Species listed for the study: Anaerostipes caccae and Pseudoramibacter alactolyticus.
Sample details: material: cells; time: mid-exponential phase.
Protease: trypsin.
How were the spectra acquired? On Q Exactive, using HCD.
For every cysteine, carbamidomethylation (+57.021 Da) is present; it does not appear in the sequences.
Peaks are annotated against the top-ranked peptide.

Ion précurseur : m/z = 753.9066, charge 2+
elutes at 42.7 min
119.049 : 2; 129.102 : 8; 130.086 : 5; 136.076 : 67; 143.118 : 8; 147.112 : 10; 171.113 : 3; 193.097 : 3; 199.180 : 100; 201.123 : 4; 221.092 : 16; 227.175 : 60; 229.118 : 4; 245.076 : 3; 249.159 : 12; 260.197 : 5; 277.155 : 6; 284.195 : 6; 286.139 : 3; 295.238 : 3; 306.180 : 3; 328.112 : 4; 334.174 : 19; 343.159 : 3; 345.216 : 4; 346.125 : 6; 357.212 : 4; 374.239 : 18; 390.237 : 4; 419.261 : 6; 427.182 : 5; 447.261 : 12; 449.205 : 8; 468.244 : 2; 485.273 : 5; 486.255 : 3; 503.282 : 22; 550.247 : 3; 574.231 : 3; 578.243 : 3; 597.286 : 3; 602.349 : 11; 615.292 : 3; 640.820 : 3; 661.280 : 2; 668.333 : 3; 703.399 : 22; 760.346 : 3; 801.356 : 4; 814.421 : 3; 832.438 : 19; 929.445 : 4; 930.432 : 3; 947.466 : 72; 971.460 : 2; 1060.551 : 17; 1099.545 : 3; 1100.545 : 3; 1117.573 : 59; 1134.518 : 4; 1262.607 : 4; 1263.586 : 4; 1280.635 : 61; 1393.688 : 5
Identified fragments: 147.112: y1, 260.197: y2, 374.239: y3, 503.282: y4, 602.349: y5, 703.399: y6, 832.438: y7, 947.466: y8, 1060.551: y9, 1117.573: y10, 1280.635: y11, 640.820: y11^2, 227.175: b2, 390.237: b3, 447.261: b4, 129.102: y1-18, 130.086: y1-17, 357.212: y3-17, 485.273: y4-18, 486.255: y4-17, 930.432: y8-17, 1100.545: y10-17, 199.180: a2, 419.261: a4, 143.118: internal GI-28, 171.113: internal GI, 193.097: internal YG-28, 201.123: internal TV, 221.092: internal YG, 229.118: internal ID, 245.076: internal DE, 249.159: internal LY-28, 277.155: internal LY, 286.139: internal GID, 328.112: internal DET-18, 334.174: internal LYG, 343.159: internal VEN, 346.125: internal DET, 449.205: internal YGID, 136.076: imm Y
Best hit: ILYGIDETVENLK
How sure: near certain
PTMs: none; Matched intensity: 90%; Protein match: Rubrerythrin (HMP0721_1894, E6MIQ9); Taxon: Pseudoramibacter alactolyticus